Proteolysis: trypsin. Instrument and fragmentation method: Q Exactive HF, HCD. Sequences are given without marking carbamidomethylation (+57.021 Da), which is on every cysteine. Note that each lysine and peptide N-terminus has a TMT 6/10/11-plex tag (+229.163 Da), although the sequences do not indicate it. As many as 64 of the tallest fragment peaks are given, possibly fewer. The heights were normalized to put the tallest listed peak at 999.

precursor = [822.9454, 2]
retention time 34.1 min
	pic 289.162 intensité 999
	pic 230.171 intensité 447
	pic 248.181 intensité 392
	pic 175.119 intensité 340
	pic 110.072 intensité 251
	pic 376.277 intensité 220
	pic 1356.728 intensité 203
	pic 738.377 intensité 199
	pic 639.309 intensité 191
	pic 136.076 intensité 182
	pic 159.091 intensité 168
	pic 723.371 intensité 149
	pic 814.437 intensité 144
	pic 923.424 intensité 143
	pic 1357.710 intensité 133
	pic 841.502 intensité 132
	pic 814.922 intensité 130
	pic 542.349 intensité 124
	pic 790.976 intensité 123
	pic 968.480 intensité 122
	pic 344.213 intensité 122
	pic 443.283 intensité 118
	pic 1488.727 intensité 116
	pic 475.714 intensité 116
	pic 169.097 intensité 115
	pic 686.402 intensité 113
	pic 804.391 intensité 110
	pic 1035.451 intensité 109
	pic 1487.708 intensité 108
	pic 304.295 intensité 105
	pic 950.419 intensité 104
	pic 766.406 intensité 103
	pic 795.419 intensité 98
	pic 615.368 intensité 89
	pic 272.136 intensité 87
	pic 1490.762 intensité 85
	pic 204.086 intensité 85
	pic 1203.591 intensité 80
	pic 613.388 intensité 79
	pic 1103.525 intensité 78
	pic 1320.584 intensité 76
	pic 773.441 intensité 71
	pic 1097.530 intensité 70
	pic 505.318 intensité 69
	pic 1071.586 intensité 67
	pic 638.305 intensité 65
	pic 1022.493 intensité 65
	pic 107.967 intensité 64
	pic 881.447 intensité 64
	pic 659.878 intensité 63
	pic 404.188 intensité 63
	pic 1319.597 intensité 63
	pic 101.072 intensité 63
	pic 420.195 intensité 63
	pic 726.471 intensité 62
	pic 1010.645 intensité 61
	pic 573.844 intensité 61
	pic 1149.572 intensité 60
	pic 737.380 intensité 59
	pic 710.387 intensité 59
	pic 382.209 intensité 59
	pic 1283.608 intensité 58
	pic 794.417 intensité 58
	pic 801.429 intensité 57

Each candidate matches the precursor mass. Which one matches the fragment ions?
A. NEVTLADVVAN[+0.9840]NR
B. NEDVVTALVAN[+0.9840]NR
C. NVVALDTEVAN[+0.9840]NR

C, namely NVVALDTEVAN[+0.9840]NR. Matched ions (b and y): 6 for A, 6 for B and 13 for C.

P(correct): 99%
Fragment ions: 175.12: y1; 289.16: y2; 404.19: y3; 804.39: y7; 1103.53: y10; 344.21: b1; 443.28: b2; 542.35: b3; 613.39: b4; 726.47: b5; 841.50: b6; 1071.59: b8; 1356.73: b11; 272.14: y2-17; 814.44: precursor-17^2; 230.17: tag ion